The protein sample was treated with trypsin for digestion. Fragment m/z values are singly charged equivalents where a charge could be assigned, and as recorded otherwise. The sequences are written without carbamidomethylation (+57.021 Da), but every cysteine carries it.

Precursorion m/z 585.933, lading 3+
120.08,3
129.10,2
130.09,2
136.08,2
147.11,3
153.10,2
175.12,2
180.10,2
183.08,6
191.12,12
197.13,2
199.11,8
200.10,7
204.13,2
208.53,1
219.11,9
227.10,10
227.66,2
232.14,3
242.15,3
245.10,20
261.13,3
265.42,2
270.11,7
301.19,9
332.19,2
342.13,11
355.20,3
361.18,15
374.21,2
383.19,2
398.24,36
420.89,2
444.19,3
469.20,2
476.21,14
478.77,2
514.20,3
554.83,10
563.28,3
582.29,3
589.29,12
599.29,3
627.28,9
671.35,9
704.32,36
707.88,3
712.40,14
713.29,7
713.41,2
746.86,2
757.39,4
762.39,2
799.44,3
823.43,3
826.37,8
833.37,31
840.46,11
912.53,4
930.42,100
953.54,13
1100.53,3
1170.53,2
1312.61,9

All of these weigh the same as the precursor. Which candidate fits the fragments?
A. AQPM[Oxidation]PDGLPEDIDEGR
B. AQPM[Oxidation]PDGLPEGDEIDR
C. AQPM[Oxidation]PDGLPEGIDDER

Option: A; peptide: AQPM[Oxidation]PDGLPEDIDEGR. Totals of matched b and y ions: 14 for A, 10 for B and 10 for C.

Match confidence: 99%
Peaks accounted for: 175.12 (y1), 232.14 (y2), 361.18 (y3), 476.21 (y4), 589.29 (y5), 704.32 (y6), 833.37 (y7), 930.42 (y8), 1100.53 (y10), 1312.61 (y12), 200.10 (b2), 444.19 (b4), 713.29 (b7), 826.37 (b8), 183.08 (b2-17), 199.11 (internal PE-28), 227.10 (internal PE), 245.10 (internal PM[Oxidation]), 270.11 (internal PDG), 342.13 (internal PED), 383.19 (internal PDGL), 514.20 (internal PM[Oxidation]PDG), 627.28 (internal PM[Oxidation]PDGL)